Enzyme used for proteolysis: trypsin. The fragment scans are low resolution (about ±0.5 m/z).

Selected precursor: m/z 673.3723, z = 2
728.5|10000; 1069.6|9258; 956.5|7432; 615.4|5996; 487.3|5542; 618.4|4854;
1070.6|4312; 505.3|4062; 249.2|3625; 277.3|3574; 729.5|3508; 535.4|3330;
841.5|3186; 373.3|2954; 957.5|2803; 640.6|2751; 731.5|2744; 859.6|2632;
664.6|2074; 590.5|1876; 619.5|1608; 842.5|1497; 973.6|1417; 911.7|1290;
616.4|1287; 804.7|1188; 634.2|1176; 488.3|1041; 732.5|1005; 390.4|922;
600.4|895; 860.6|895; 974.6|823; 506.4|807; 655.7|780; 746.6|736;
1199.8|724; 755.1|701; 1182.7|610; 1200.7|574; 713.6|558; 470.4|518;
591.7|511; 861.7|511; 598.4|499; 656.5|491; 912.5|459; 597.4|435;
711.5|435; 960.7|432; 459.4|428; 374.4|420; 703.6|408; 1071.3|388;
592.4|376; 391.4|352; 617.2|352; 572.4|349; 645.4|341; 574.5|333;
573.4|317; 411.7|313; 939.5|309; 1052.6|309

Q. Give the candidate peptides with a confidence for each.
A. YLLDILQNPEK [99%]

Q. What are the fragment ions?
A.
249.2 a(2)
277.3 b(2)
373.3 y(3)
374.4 y(3) M+1
390.4 b(3)
487.3 y(4)
488.3 y(4) M+1
505.3 b(4)
506.4 b(4) M+1
535.4 y(9) 2+
597.4 y(5)-H2O
598.4 y(5)-NH3
600.4 b(5)-H2O
615.4 y(5)
616.4 y(5) M+1
618.4 b(5)
619.5 b(5) M+1
664.6 parent-H2O 2+
703.6 a(6)
711.5 y(6)-NH3
713.6 b(6)-H2O
728.5 y(6)
729.5 y(6) M+1
731.5 b(6)
732.5 b(6) M+1
841.5 y(7)
859.6 b(7)
860.6 b(7) M+1
939.5 y(8)-NH3
956.5 y(8)
957.5 y(8) M+1
973.6 b(8)
974.6 b(8) M+1
1069.6 y(9)
1199.8 b(10)
1200.7 b(10) M+1

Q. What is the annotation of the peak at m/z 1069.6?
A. Peak m/z 1069.6 -> y(9): the last 9 residues (LDILQNPEK), charge 1+.

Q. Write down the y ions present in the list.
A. y3, y4, y5, y6, y7, y8 and y9.

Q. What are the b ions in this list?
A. b2, b3, b4, b5, b6, b7, b8 and b10.

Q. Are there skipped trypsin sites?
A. There are none.